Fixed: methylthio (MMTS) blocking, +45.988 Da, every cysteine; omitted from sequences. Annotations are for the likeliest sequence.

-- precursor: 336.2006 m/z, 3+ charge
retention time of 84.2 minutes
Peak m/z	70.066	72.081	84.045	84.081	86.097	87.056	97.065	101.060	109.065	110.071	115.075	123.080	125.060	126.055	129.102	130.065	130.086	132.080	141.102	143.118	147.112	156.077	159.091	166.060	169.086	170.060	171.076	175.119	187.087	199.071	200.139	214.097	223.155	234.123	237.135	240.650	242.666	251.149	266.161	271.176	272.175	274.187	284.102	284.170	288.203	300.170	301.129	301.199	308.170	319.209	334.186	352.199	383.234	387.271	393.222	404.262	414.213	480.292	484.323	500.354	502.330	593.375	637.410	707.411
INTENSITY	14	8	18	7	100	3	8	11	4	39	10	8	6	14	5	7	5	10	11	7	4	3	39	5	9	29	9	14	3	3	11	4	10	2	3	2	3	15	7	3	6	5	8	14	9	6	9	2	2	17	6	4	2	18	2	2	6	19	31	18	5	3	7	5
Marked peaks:
- y1 +K, 147.112
- y2 +H, 284.170
- y4 +PV, 480.292
- y4²⁺, 240.650
- y5 +I, 593.375
- y6 +N, 707.411
- b2 +IW, 300.170
- b3 +N, 414.213
- y1-H2O, 129.102
- y1-NH3, 130.086
- y2-H2O, 266.161
- a2, 272.175
- PVH internal, 334.186
- immonium P, 70.066
- immonium V, 72.081
- immonium K-NH3, 84.081
- immonium L/I, 86.097
- immonium N, 87.056
- immonium H, 110.071
- immonium W, 159.091
Candidate sequences:
* IWNIPVHK - 99%
PTMs: none; Elemental formula: C49H75N13O10; Theoretical neutral mass: 1005.5760 Da; Error: +4.0 ppm; Bond coverage: 5 of 7; Source protein: Sterol O-acyltransferase 2 (ARE2, P53629); Residues: 539-546

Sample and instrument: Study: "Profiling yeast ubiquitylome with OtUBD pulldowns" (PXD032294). The sample was obtained from Saccharomyces cerevisiae. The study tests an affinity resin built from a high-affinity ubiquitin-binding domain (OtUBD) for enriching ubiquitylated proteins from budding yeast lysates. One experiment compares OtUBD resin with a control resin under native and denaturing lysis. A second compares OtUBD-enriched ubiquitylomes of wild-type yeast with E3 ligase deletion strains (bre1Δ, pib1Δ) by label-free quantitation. Conditions of this sample: material: whole cell lysate, affinity pulldown eluate; medium: YPD; time: mid-exponential phase. Protease used: trypsin. Note that the instrument was Q Exactive.